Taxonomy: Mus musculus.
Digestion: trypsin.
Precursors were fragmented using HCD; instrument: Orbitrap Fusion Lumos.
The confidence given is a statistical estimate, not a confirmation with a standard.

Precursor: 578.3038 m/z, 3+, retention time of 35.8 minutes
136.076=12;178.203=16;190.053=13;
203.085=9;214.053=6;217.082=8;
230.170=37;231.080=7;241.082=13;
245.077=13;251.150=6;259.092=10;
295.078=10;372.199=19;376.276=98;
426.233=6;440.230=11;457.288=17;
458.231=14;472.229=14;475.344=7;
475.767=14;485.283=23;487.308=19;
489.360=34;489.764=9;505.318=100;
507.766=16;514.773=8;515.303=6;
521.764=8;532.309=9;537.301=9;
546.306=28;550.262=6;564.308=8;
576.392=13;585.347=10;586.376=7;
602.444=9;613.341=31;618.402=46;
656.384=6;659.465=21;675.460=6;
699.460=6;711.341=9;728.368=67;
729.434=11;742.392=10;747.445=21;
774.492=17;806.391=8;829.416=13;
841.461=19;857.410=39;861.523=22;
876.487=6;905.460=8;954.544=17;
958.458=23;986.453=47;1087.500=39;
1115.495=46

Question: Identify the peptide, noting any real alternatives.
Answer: RSQLQDEEELEK[TMT6plex], high

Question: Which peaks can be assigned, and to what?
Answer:
m/z 217.082: DE-CO internal
m/z 230.170: whole tag
m/z 241.082: EE-H2O internal
m/z 245.077: DE internal
m/z 259.092: EE internal
m/z 372.199: b3
m/z 376.276: y1
m/z 457.288: a4
m/z 485.283: b4
m/z 487.308: y2-H2O
m/z 505.318: y2
m/z 585.347: a5
m/z 613.341: b5
m/z 618.402: y3
m/z 711.341: b6-NH3
m/z 728.368: b6
m/z 729.434: y4-H2O
m/z 747.445: y4
m/z 829.416: a7
m/z 857.410: b7
m/z 876.487: y5
m/z 958.458: a8
m/z 986.453: b8
m/z 1087.500: a9
m/z 1115.495: b9

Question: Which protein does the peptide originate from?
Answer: Cytochrome P450 4A12B (Cyp4a12b, A2A974), residues 269 to 280.

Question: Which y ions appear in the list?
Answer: y1, y2, y3, y4 and y5.

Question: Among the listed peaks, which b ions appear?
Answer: b3, b4, b5, b6, b7, b8 and b9.

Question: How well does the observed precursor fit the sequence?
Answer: Compared with the calculated m/z (578.3020), the error amounts to +3.1 ppm.